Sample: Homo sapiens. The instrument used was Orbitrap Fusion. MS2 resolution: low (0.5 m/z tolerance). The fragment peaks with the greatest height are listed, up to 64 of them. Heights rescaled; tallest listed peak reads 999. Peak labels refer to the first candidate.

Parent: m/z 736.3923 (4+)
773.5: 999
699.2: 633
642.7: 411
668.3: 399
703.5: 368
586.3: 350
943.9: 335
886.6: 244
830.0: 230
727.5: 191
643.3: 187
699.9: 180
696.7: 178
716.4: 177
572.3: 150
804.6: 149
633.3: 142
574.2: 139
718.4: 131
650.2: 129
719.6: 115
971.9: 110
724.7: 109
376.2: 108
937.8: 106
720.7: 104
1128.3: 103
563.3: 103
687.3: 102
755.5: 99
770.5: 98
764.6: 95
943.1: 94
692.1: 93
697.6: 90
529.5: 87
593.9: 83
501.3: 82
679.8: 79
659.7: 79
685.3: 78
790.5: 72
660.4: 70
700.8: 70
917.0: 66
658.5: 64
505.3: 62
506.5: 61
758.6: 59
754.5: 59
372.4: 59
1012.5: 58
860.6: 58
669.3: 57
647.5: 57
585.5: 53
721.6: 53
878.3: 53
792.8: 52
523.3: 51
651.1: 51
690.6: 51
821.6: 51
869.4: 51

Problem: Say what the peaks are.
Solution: y1+ (376.2) | y2+ (505.3) | y3+ (633.3) | y4+ (770.5) | y6+ (1012.5) | y7++ (563.3) | y9++ (668.3) | y11++ (773.5) | y12++ (830.0) | y13++ (886.6) | y14++ (943.1) | y15++ (971.9) | b5++ (501.3) | b7++ (586.3) | b8++ (642.7) | b11++ (804.6) | b4-H3PO4++ (372.4) | b8-H3PO4++ (593.9) | b11-H3PO4++ (755.5) | b13-H3PO4++ (860.6) | b14-H3PO4++ (917.0) | a3+ (685.3) | b10-H3PO4++ or b9++ (699.2)

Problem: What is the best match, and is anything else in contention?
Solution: (+229.16)-RC(+57.02)S(+79.97)QC(+57.02)GILLPLPILNQHQEK(+229.16)
Reliability: 99%

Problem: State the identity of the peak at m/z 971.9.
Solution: m/z 971.9 is assigned as y15++, that is, the last 15 residues (GILLPLPILNQHQEK), charge 2+.